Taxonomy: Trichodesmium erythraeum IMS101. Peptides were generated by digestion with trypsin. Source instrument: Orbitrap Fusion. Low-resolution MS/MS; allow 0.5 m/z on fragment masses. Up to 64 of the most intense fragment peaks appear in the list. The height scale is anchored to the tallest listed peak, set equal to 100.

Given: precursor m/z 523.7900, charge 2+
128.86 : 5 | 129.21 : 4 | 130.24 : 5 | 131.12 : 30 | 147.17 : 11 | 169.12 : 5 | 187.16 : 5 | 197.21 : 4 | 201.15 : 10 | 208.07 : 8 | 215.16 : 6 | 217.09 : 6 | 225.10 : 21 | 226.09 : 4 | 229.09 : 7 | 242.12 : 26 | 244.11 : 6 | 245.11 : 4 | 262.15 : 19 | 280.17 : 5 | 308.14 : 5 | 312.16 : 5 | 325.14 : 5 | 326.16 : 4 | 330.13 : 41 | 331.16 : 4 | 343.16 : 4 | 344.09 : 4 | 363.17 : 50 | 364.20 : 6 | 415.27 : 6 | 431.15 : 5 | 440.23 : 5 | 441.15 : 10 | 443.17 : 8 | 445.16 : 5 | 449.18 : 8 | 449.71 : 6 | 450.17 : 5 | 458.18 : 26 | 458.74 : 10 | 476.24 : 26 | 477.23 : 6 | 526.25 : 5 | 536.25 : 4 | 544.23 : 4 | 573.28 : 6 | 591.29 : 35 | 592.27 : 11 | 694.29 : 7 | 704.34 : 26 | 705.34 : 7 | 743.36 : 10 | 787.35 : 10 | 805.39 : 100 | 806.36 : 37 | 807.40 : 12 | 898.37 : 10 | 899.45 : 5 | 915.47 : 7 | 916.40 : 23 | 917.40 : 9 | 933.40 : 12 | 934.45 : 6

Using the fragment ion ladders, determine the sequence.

The uncharged mass of the precursor at m/z 523.7900 (2+) is 1045.565 Da.

y series read C-terminus first; origin at water plus a proton (19.018):
y1 147.17: +128.15 = K/Q
y2 262.15: +114.98 = D
y3 363.17: +101.02 = T
y4 476.24: +113.07 = L/I
y5 591.29: +115.05 = D
y6 704.34: +113.05 = L/I
y7 805.39: +101.05 = T
y8 933.40: +128.01 = K/Q
From the last y ion up to MH+: 113.17 = L/I

b series, N-terminal residue first, counted from a proton (1.007):
b2 242.12: +241.11 = perhaps K/Q + L/I (order unknown)
b3 343.16: +101.04 = T

The matching sequence is IQTLDITDK, which has a calculated mass of 1045.566 Da. The steps do not tell L from I or K from Q, so the letters chosen there are not shown by the ladders.

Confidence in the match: almost certain, 99%
Peak assignments: 147.17 [y1], 225.10 [b2-NH3], 242.12 [b2], 244.11 [y2-H2O], 262.15 [y2], 325.14 [b3-H2O], 343.16 [b3], 363.17 [y3], 364.20 [y3 13C], 458.18 [y8-H2O 2+ or y4-H2O], 476.24 [y4], 477.23 [y4 13C], 573.28 [y5-H2O], 591.29 [y5], 592.27 [y5 13C], 704.34 [y6], 705.34 [y6 13C], 787.35 [y7-H2O], 805.39 [y7], 806.36 [y7 13C], 915.47 [y8-H2O], 916.40 [y8-NH3], 917.40 [y8-NH3 13C], 933.40 [y8], 934.45 [y8 13C]